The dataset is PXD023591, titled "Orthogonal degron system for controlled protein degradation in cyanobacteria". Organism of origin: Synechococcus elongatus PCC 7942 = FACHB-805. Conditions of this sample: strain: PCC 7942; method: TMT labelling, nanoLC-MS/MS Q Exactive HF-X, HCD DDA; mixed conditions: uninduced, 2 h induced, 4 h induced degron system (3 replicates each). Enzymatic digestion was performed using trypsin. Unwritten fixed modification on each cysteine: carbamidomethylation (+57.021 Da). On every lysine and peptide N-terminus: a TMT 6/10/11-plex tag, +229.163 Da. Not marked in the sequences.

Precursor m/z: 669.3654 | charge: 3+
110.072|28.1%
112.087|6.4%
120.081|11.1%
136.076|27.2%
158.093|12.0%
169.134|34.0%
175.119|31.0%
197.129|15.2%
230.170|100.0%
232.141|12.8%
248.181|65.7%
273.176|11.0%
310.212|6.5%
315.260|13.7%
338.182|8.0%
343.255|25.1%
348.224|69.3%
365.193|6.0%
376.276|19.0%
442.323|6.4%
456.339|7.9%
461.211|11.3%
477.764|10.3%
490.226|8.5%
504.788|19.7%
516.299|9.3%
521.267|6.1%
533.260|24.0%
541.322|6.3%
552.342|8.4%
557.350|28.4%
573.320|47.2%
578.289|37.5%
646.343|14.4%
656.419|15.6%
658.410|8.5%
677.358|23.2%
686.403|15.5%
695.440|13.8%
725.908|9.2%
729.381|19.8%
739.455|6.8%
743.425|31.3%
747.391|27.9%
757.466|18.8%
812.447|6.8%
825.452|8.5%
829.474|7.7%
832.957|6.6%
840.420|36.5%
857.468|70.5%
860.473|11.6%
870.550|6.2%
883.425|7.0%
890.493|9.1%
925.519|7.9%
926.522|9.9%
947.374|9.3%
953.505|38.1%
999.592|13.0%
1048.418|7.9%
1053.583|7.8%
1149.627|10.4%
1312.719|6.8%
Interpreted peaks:
Imm-R-NH3	112.087
Imm-Y	136.076
y1-NH3	158.093
y1	175.119
cleaved tag	230.170
y2	232.141
int PVL	310.212
b4	516.299
y5	521.267
b5	573.320
y6	578.289
a6	658.410
y7	677.358
b6	686.403
b7	743.425
a8	829.474
y8	840.420
b8	857.468
y9	953.505
b10	1053.583
y11	1149.627
b12-NH3	1312.719
Peptide matches: {"AGASGIGNPVLYVGSTTGR": "99%"}
Molecular formula: C84[13C]4H145N24[15N]O28
Precursor error: -2.6 ppm
Bonds covered: 12 of 18
Species: Synechococcus elongatus
Measured neutral mass: 2005.074 Da
Probable second peptide in the scan: LVDVTLETPDYRK, 3+, precursor 669.72. Ions: y1 376.276, b2 442.323, b3 557.350, b4 656.419, y3 695.440, b5 757.466, b6 870.550, b7 999.592